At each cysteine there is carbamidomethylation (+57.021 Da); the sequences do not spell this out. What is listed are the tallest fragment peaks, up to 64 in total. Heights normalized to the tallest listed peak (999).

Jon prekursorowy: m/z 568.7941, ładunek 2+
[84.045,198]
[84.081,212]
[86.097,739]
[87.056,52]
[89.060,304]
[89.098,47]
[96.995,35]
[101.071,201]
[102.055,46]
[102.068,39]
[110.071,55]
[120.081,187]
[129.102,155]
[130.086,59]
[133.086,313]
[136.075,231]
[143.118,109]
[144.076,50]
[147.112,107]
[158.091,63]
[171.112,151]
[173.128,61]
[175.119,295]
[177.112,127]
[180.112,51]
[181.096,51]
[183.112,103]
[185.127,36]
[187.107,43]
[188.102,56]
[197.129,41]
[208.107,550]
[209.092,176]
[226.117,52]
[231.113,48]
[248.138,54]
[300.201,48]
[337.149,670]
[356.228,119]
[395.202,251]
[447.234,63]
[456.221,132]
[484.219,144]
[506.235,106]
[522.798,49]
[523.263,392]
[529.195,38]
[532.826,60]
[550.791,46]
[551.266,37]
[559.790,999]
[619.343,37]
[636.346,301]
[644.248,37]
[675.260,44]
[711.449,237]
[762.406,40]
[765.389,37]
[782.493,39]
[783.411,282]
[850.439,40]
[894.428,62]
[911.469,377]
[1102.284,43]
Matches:
1. QPQFIQGYR: near certain, 99%
Chemical formula: C52H77N15O14
Mass error: -3.3 ppm
Intensity explained: 63%
Backbone bonds with an ion: 6 of 8
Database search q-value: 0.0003
Order not fixed by the main ion series: Q1-P2, G7-Y8
Identified fragments: [(559.790, "precursor-H2O++"), (86.097, "Imm-L/I"), (337.149, "b3-NH3+"), (208.107, "b2-H2O+"), (523.263, "y4+"), (911.469, "y7+"), (636.346, "y5+"), (175.119, "y1+"), (783.411, "y6+"), (395.202, "y3+"), (136.075, "Imm-Y"), (101.071, "a1+"), (84.045, "Imm-Q-NH3"), (120.081, "Imm-F"), (209.092, "b2-NH3+"), (484.219, "b4-NH3+"), (506.235, "y4-NH3+"), (158.091, "y1-NH3+"), (226.117, "b2+")]

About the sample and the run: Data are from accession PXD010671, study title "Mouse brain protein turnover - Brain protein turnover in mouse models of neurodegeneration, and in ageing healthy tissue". The sample was sourced from Mus musculus. Conditions of this sample: medium: heavy lysine (13C6-lysine) diet. The digestion used trypsin. The instrument in this experiment was Q Exactive; ions were fragmented by HCD.